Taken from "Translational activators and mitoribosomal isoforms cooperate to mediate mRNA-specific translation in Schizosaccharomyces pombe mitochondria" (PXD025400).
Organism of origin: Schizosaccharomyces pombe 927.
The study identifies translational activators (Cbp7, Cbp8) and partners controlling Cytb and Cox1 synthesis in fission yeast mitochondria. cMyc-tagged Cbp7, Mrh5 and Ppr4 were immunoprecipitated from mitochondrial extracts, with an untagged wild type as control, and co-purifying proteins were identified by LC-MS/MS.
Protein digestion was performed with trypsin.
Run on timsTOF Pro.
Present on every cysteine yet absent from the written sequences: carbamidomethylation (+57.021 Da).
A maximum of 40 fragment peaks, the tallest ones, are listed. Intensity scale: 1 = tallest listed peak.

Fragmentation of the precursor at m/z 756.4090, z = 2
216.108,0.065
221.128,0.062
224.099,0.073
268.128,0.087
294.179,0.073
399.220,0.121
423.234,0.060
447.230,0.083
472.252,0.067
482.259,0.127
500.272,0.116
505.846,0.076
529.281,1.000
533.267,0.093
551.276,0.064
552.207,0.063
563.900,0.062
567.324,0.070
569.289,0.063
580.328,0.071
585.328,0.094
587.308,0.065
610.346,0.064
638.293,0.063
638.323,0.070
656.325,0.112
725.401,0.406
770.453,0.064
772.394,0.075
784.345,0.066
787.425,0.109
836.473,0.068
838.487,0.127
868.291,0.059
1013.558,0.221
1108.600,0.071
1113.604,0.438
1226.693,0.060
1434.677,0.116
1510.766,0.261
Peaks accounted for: 529.281: y5; 725.401: y7; 838.487: y8; 1113.604: y11; 1226.693: y12; 399.220: b4; 500.272: b5; 587.308: b6; 787.425: b8; 268.128: b3-H2O; 482.259: b5-H2O; 569.289: b6-H2O; 656.325: b7-H2O
Rank 1: SPTLTSSLPVPGMPK [99%]
Chemical formula: C67H114N16O21S | Cleavages seen: 7 of 14 | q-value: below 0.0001 | Protein match: Uncharacterized protein C115.02c (SPBC115.02c, O42895) | Position in protein: 105-119 | Taxon: Schizosaccharomyces pombe | Residues the ladder does not order: S1-T3, P9-V10, P11-K15